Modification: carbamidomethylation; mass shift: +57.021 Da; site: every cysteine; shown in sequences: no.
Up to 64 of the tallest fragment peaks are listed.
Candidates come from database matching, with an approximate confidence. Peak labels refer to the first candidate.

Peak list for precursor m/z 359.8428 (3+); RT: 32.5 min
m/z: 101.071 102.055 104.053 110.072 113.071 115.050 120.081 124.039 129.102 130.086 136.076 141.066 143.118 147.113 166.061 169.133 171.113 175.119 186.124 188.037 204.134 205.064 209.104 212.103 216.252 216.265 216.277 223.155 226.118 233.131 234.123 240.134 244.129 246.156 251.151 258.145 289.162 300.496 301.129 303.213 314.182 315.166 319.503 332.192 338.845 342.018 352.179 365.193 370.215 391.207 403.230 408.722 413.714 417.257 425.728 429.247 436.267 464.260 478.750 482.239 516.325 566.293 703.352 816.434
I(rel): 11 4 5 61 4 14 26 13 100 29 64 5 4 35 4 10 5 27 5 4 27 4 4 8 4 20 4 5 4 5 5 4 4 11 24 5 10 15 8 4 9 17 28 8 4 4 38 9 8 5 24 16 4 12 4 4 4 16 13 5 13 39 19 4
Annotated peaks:
ion	m/z
y1 +K	147.113
y2 +G	204.134
y3 +Q	332.192
y4 +A	403.230
y5 +Y	566.293
y6 +H	703.352
y6++	352.179
y7 +L	816.434
y7++	408.722
y8++ +M(+15.99)	482.239
b2 +GG	115.050
y1-H2O	129.102
y1-NH3	130.086
y2-H2O	186.124
y3-H2O	314.182
y3-NH3	315.166
GM(+15.99) internal	205.064
LH-CO internal	223.155
LH internal	251.151
HY internal	301.129
imm(Q)	101.071
imm(M)	104.053
imm(H)	110.072
imm(Y)	136.076
Matches: {"GGM(+15.99)LHYAQGK": 0.99}
Molecular formula: C46H72N14O14S
Calculated mass: 1076.5073 Da
Share of listed intensity explained: 63%
Cleavages seen: 8 of 9
Precursor neutral mass: 1076.507 Da

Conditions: Sample conditions: organism: microbial mat metagenome (Epsilon- and Gammaproteobacteria); material: filamentous microbial biofilm; setting: shallow-water marine gas vent, about 3 m depth; extract: total protein, Laemmli buffer and urea, in-gel trypsin digest; method: label-free nanoLC-MS/MS, C18, Q Exactive HF, data-dependent acquisition. Proteins were digested with trypsin.